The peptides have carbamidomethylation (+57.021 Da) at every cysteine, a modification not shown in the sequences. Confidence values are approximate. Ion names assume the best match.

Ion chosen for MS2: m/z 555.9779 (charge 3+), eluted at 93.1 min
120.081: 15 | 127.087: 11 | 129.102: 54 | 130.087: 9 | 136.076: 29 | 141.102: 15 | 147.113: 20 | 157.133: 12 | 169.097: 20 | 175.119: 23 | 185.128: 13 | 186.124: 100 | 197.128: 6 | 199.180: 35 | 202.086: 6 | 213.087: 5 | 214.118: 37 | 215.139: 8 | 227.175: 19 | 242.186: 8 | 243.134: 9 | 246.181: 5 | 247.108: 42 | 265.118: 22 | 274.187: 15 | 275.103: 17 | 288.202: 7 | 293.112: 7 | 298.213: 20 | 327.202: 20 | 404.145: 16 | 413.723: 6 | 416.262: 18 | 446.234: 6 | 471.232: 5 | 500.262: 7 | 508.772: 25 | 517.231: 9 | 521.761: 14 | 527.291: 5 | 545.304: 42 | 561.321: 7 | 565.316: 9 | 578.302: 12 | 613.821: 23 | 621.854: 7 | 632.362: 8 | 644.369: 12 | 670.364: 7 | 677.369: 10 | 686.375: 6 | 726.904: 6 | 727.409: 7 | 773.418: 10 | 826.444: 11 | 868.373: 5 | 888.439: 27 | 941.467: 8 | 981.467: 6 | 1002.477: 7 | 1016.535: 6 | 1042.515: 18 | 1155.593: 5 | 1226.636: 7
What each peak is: [(129.102, "y1-H2O"), (130.087, "y1-NH3"), (147.113, "y1"), (186.124, "a2"), (214.118, "b2"), (246.181, "y2"), (298.213, "int LIA"), (327.202, "b3"), (413.723, "y8^2"), (471.232, "y9^2"), (521.761, "y10^2"), (561.321, "y5"), (578.302, "y11^2"), (613.821, "y12^2"), (632.362, "y6"), (670.364, "y13^2"), (726.904, "y14^2"), (727.409, "y14^2 M+1"), (826.444, "y8"), (941.467, "y9"), (1042.515, "y10"), (1155.593, "y11"), (1226.636, "y12")]
Candidates, best first:
* NVLIALTDGHASDLVK	99%
Mods: none; Formula: C73H124N20O24; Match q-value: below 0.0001; Organism: Nematostella vectensis; Precursor neutral mass: 1664.912 Da; Order taken from the database: N1-V2, G9-H10, S12-L14

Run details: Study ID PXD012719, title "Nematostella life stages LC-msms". Species: Nematostella vectensis. Protein digestion was performed with trypsin. Fragmentation: HCD; instrument: Q Exactive.